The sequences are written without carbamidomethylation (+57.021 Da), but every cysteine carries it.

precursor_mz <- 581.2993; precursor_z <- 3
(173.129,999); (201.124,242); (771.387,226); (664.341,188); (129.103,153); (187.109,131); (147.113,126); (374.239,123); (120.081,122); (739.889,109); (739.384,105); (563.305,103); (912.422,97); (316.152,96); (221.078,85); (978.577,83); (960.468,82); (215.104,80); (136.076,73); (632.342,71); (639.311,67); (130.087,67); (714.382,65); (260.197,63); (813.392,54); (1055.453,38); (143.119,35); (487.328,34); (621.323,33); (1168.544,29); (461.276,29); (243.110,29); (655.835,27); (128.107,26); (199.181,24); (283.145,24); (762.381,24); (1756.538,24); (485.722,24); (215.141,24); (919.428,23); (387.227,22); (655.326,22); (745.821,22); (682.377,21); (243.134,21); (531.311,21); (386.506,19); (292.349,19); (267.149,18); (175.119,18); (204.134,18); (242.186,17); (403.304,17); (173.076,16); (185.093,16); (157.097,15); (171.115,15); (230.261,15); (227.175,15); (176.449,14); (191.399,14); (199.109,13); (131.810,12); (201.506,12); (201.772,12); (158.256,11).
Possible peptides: {"TVDVSDM[+15.9949]GPSHIINIK": "99%"}
PTMs: oxidation on M7
Molecular formula: C74H124N20O26S
Calculated mass: 1740.8716 Da
Mass error: +2.5 ppm
Share of listed intensity explained: 71%
Species: Homo sapiens
Order not fixed by the main ion series: T1-V2, S5-D6, P9-I12
Peak labels:
- 147.11: y1 +K
- 260.20: y2 +I
- 374.24: y3 +N
- 487.33: y4 +I
- 461.28: y8++
- 978.58: y9 +G
- 563.31: y10++ +M[+15.9949]
- 664.34: y12++ +SD
- 771.39: y14++ +DV
- 201.12: b2 +TV
- 316.15: b3 +D
- 129.10: y1-H2O
- 130.09: y1-NH3
- 242.19: y2-H2O
- 531.31: y10-CH4SO++
- 632.34: y12-CH4SO++
- 655.33: y12-H2O++
- 739.38: y14-CH4SO++
- 762.38: y14-H2O++
- 173.13: a2
- 157.10: int(PS-CO)
- 185.09: int(PS)
- 187.11: int(VS)
- 199.18: int(II-CO)
- 215.10: int(VD)
- 227.18: int(II)
- 739.89: y14-CH4SO++ iso1

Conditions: The sample was prepared from Homo sapiens. The proteins had been digested by trypsin. Fragmentation by HCD.